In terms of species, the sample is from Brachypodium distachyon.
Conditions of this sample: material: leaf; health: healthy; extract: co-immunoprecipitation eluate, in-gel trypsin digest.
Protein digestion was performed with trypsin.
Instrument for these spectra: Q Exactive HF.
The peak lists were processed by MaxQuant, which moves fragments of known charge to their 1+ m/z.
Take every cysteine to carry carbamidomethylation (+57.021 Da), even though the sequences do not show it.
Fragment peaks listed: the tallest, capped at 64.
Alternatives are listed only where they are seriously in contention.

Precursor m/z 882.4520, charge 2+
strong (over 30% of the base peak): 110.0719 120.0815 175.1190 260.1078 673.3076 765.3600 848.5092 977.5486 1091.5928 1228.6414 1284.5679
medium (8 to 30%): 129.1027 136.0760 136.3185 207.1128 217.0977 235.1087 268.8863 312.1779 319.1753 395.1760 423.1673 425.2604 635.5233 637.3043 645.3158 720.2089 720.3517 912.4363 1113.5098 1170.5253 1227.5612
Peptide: GMAYLHNEPNVIIHR
Reliability: confident
Monoisotopic mass: 1762.8937 Da
Error: -2.4 ppm
Matched intensity: 63%
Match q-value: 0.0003
Annotation:
110.07 immonium H
136.08 immonium Y
175.12 y1
207.11 AY-CO internal
235.11 AY internal
260.11 b3
312.18 y2
395.18 a4
423.17 b4
425.26 y3
645.32 a6
673.31 b6
848.51 y7
977.55 y8
1091.59 y9
1228.64 y10